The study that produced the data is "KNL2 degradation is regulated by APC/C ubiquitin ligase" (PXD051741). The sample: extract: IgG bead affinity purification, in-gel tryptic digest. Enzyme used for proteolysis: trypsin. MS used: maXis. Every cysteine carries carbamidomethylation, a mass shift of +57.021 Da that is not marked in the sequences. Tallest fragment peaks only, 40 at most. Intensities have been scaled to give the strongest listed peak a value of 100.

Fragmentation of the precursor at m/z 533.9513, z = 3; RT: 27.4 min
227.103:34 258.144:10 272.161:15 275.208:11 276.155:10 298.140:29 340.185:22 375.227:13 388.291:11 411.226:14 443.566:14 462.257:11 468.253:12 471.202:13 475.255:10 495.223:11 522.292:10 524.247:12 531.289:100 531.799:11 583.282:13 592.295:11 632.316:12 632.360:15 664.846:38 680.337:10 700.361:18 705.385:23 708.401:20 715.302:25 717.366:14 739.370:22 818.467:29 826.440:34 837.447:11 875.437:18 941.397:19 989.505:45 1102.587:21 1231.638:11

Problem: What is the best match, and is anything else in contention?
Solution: SLAPEIYGHEDIKK
Confidence in the match: secure, 99%
Runners-up: none

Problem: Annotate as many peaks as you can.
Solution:
mz,ion
272.16,b3
275.21,y2
298.14,internal APE
340.19,internal PEI
388.29,y3
411.23,internal LAPE
443.57,y11(3+)
495.22,internal HEDI
632.36,y5
664.85,y11(2+)
700.36,y12(2+)
826.44,y7
989.51,y8
1102.59,y9
1231.64,y10